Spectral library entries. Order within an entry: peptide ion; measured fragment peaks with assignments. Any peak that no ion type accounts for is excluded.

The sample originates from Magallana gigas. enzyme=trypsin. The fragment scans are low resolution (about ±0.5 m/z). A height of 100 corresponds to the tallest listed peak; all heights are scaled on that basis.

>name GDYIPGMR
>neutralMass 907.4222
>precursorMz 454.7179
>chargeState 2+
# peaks
136.11 → 2 = imm(Y)
155.21 → 4 = b(2)-18
173.14 → 5 = b(2)
175.17 → 4 = y(1)
306.33 → 2 = y(2)
308.22 → 2 = a(3)
336.18 → 70 = b(3)
346.30 → 3 = y(3)-17
363.26 → 4 = y(3)
368.87 → 34 = y(6)^2
426.23 → 5 = y(7)^2
431.22 → 41 = b(4)-18
432.32 → 4 = b(4)-18 13C
442.31 → 4 = y(4)-18
443.24 → 13 = y(4)-17
444.31 → 2 = y(4)-17 13C
445.89 → 38 = prec-18^2
460.26 → 100 = y(4)
461.24 → 34 = y(4) 13C
546.25 → 3 = b(5)
573.27 → 20 = y(5)
574.30 → 5 = y(5) 13C
736.38 → 8 = y(6)
737.37 → 3 = y(6) 13C
Certainty: 99%